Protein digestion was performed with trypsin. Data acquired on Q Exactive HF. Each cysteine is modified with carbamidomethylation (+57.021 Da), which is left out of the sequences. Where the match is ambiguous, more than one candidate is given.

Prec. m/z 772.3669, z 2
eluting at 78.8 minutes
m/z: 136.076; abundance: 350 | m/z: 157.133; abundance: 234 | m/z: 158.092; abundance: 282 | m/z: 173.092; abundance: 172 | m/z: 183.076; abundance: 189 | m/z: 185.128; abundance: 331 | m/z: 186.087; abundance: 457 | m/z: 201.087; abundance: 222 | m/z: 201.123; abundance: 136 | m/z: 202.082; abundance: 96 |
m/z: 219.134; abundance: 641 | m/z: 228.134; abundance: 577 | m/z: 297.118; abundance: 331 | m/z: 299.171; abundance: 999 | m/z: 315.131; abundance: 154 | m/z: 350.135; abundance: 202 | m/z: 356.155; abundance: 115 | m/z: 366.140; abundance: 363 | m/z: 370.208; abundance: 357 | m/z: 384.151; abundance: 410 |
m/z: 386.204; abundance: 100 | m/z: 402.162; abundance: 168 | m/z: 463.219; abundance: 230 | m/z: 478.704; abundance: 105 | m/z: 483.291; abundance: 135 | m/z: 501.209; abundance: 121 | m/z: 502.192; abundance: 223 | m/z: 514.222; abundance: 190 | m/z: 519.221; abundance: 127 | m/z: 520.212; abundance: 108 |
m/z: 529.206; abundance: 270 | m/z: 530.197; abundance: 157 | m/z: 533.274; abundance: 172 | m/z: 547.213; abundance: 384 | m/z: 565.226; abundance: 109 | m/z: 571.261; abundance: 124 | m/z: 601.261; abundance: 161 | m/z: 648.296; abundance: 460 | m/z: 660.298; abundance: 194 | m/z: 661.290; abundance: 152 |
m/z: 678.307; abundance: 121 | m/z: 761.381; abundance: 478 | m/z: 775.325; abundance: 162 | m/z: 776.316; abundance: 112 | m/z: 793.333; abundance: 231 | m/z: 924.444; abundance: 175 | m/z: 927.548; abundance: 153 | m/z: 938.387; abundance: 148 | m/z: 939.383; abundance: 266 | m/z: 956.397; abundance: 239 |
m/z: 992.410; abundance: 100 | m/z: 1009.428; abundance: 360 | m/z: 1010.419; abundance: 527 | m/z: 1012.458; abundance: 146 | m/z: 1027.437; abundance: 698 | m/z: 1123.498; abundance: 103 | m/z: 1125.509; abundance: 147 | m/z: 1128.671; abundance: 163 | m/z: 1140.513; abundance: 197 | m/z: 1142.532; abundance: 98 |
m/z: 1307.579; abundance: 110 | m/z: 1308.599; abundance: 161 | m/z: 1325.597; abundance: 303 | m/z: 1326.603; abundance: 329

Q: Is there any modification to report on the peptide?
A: No, nothing to report.

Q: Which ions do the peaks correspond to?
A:
mz,ion
136.076,immonium Y
157.133,internal AI-CO
158.092,internal AN-CO
173.092,a2
183.076,b2-H2O
185.128,internal AI
186.087,internal AN
201.087,b2
201.123,y2-H2O
202.082,internal NS
219.134,y2
228.134,internal IN
297.118,b3-H2O
299.171,internal AIN
315.131,b3
350.135,internal DYA
370.208,internal AINA
384.151,b4-H2O
386.204,y4-H2O
402.162,b4
463.219,internal LDYA
547.213,b5-H2O
565.226,b5
660.298,b6-H2O
661.290,b6-NH3
678.307,b6
775.325,b7-H2O
776.316,b7-NH3
793.333,b7
938.387,b8-H2O
939.383,b8-NH3
956.397,b8
1009.428,b9-H2O
1010.419,b9-NH3
1027.437,b9
1123.498,b10-NH3
1140.513,b10
1307.579,b12-H2O
1325.597,b12
1326.603,b12 isotope

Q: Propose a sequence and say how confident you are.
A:
- EANSYLDYAINALS: confident, 99%

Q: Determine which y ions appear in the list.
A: y2.

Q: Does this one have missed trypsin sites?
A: No missed sites.

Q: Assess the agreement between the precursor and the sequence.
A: The deviation from the calculated m/z of 772.3674 is -0.6 ppm.

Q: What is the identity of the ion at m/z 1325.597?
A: m/z 1325.597: b12, the first 12 residues (EANSYLDYAINA), charge 1+.